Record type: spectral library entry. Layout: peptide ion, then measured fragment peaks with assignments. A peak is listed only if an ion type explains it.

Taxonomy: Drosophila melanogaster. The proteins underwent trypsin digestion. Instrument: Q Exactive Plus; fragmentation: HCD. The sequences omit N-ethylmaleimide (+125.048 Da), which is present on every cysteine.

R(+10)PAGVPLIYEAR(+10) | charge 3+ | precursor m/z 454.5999
    491.297;100 <b5+>
    548.271;92 <y4+>
    661.355;70 <y5+>
    701.433;70 <b7+>
    136.076;51 <immonium Y>
    256.164;34 <y2+>
    463.302;31 <a5+>
    294.678;29 <b6++>
    185.127;23 <y1+>
    385.207;23 <y3+>
    673.439;22 <a7+>
    183.149;20 <internal PL-CO>
    392.228;19 <b4+>
    211.144;18 <internal PL>
    774.439;17 <y6+>
    436.249;14 <y7++>
    871.491;10 <y7+>
    814.518;8 <b8+>
Certainty: 0.99

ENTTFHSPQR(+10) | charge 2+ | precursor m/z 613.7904
    604.787;100 <precursor-H2O++>
    497.271;45 <y4+>
    634.331;35 <y5+>
    492.247;31 <y8++>
    185.127;29 <y1+>
    781.399;25 <y6+>
    410.239;23 <y3+>
    110.072;22 <immonium H>
    244.093;20 <b2+>
    882.446;20 <y7+>
    983.488;15 <y8+>
    549.273;14 <y9++>
    102.055;11 <a1+>
    226.082;11 <b2-H2O+>
    428.178;11 <b4-H2O+>
    483.244;8 <y8-H2O++>
    327.131;8 <b3-H2O+>
Certainty: 0.90

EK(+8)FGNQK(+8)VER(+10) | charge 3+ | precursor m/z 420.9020
    414.899;100 <precursor-H2O+++>
    498.274;98 <y8++>
    413.239;41 <y3+>
    248.149;32 <b2-H2O+>
    120.081;20 <immonium F>
    185.128;17 <y1+>
    549.348;16 <y4+>
    489.760;14 <y8-NH3++>
    314.170;14 <y2+>
    395.216;8 <b3-H2O+>
    396.229;8 <y6++>
    101.072;7 <immonium Q>
    330.693;6 <y5-NH3++>
    102.056;6 <a1+>
    377.888;6 <y9+++>
    566.328;5 <y9++>
    566.281;5 <b5-H2O+>
Certainty: 0.99